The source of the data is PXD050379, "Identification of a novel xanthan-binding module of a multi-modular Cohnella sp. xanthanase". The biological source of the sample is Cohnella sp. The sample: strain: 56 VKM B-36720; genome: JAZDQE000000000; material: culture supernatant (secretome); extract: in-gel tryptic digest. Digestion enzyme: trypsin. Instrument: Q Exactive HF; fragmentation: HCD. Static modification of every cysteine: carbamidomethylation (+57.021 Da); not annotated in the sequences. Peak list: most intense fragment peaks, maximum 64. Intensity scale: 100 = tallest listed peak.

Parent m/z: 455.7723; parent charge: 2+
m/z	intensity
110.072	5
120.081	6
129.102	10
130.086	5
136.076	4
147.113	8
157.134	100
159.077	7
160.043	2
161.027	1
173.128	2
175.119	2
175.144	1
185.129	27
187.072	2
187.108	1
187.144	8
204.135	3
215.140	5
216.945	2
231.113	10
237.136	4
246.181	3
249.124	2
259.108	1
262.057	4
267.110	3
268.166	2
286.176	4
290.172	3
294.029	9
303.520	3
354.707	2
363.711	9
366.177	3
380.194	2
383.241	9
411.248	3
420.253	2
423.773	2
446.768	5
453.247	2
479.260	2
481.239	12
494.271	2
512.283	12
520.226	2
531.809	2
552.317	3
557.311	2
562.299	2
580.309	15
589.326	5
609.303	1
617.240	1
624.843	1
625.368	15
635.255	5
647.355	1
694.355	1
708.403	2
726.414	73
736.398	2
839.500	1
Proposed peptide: AITLEHVK [almost certain, 99%]
Precursor error: +1.8 ppm | Intensity explained: 75% | Backbone bonds with an ion: 7 of 7 | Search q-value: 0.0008 | Protein match: Aconitate hydratase (acnA, A0ABT6TQS6) | Location: 59-66 | Observed mass: 909.530 Da | Residues the ladder does not order: none
Peak labels:
- 110.072: imm(H)
- 129.102: y1-H2O
- 130.086: y1-NH3
- 147.113: y1
- 157.134: a2
- 185.129: b2
- 187.144: int. IT-CO
- 215.140: int. IT
- 237.136: int. HV
- 246.181: y2
- 267.110: int. EH
- 268.166: b3-H2O
- 286.176: b3
- 354.707: y6-H2O^2
- 363.711: y6^2
- 366.177: int. EHV
- 380.194: int. LEH
- 383.241: y3
- 411.248: y7-H2O^2
- 420.253: y7^2
- 446.768: prec-H2O^2
- 479.260: int. LEHV
- 481.239: int. TLEH
- 494.271: y4-H2O
- 512.283: y4
- 625.368: y5
- 647.355: b6-H2O
- 708.403: y6-H2O
- 726.414: y6
- 839.500: y7